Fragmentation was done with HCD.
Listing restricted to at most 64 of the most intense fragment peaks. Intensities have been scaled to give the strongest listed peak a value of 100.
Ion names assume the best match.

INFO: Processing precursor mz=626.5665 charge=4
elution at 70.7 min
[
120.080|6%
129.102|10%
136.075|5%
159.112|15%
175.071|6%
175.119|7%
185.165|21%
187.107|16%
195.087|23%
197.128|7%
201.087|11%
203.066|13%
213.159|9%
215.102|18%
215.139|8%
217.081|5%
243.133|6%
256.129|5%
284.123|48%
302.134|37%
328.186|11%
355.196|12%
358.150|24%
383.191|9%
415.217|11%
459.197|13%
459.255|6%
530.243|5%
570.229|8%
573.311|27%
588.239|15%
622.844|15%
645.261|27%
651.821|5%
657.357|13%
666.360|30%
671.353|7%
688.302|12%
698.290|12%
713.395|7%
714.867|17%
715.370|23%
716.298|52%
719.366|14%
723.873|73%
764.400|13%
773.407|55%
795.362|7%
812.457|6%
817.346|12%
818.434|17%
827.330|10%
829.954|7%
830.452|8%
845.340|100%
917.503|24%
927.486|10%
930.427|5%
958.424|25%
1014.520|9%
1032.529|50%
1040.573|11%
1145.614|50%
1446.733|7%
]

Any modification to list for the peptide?
Negative.

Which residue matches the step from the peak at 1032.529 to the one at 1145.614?
Between the peaks lies a gap of 113.085, matching leucine or isoleucine (L/I), for which the residue mass is 113.084.

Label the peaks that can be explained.
136.075	imm Y
159.112	internal SV-CO
175.071	internal DS-CO
185.165	internal LV-CO
187.107	internal SV
195.087	b2
201.087	internal AE
203.066	internal DS
213.159	internal LV
215.102	internal VD
215.139	internal EL-CO
217.081	y2-H2O
243.133	internal EL
284.123	internal VDS-H2O
302.134	internal VDS
328.186	internal LVD
358.150	b3
415.217	internal LVDS
459.197	b4
459.255	y8 2+
570.229	b5-H2O
573.311	y10 2+
588.239	b5
622.844	y11 2+
645.261	b6
657.357	y12-H2O 2+
666.360	y12 2+
688.302	a7
698.290	b7-H2O
714.867	y13-H2O 2+
715.370	y13-H2O 2+ iso1
716.298	b7
719.366	y6
723.873	y13 2+
764.400	y14-H2O 2+
773.407	y14 2+
817.346	a8
818.434	y7
827.330	b8-H2O
829.954	y15 2+
830.452	y15 2+ iso1
845.340	b8
917.503	y8
930.427	a9
958.424	b9
1014.520	y9-H2O
1032.529	y9
1145.614	y10
1446.733	y13

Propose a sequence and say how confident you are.
1. GHYTEGAELVDSVLDVVRKEAES: strong, 90%

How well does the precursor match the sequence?
Error +5.2 ppm vs. calculated m/z 626.5632.

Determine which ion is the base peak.
The ion observed at m/z 845.340 is b8. It represents the first 8 residues (GHYTEGAE), charge 1+.